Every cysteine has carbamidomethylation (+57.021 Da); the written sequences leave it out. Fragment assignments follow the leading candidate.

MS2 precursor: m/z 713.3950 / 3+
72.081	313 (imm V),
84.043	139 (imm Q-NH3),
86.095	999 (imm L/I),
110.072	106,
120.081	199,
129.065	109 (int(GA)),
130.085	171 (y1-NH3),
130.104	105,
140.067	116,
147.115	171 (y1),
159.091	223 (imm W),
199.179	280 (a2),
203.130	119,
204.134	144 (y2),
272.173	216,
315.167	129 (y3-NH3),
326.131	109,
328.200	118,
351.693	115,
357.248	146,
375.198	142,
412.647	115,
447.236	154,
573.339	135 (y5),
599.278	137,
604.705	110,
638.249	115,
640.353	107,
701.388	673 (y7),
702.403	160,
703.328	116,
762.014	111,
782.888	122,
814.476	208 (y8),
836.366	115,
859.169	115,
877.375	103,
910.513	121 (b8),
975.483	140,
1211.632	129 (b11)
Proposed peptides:
#1 IIWINVGNVDSLIGALQQGK (prob. 90%)
Formula: C97H160N26O28 | Error: -12.3 ppm | Matched intensity: 55% | From protein: ABC transporter substrate-binding protein (oppA, I3R5P9) | Location: 478-497 | Protein's organism: Haloferax mediterranei | Measured neutral mass: 2137.163 Da | Residues the ladder does not order: I1-N8, V9-S11, G14-A15, L16-Q18

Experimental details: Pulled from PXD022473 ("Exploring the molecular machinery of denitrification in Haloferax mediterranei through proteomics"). The material is from Haloferax mediterranei ATCC 33500. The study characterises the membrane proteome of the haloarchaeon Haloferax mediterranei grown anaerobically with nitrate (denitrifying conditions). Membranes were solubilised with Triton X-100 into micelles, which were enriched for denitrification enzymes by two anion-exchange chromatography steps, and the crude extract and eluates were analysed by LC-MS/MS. Experimental condition: strain: R-4 (ATCC 33500); material: membrane fraction (detergent micelles); genotype: wild type; treatment: anaerobic with 50 mM nitrate (denitrifying); time: 6 days anaerobic incubation; medium: 20% salt water with 0.5% yeast extract; extract: Triton X-100 solubilised membrane proteins; method: reversed-phase peptide LC, positive ESI QTOF, Auto MS/MS. The digest was prepared with trypsin. Precursors were fragmented using CID.